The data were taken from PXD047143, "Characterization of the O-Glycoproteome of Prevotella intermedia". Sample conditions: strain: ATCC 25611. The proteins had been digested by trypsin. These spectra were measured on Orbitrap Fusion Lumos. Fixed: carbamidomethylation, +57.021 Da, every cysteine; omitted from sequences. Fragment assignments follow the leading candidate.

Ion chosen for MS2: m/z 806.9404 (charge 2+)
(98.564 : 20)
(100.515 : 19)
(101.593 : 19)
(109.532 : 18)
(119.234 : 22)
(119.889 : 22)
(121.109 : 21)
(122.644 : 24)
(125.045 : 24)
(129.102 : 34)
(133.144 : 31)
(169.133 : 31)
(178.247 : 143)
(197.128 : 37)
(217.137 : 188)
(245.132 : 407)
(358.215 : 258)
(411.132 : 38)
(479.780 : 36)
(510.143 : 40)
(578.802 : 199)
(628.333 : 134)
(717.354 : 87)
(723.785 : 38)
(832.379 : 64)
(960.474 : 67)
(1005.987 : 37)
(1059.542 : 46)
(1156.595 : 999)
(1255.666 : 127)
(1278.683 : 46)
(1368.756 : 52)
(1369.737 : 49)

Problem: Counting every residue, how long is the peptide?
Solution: 14 residues long.

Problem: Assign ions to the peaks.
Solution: 717.35 [y6], 832.38 [y7 +D], 960.47 [y8 +K], 1059.54 [y9 +V], 1156.60 [y10 +P], 578.80 [y10 2+], 1255.67 [y11 +V], 628.33 [y11 2+], 1368.76 [y12 +I], 245.13 [b2 +MI], 358.22 [b3 +I], 217.14 [a2], 169.13 [VP-CO internal], 197.13 [VP internal]

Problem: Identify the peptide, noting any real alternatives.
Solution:
#1 MIIVPVKDGENIER, 99%

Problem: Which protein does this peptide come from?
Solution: Small ribosomal subunit protein bS21 (rpsU, A0A0H5B8B3), residues 1 to 14.

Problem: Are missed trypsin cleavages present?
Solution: 1 left uncut: after K7.

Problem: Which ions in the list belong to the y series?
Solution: y6, y7, y8, y9, y10, y11 and y12.

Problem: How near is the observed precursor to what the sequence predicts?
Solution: The error is +0.5 ppm relative to the theoretical m/z of 806.9400.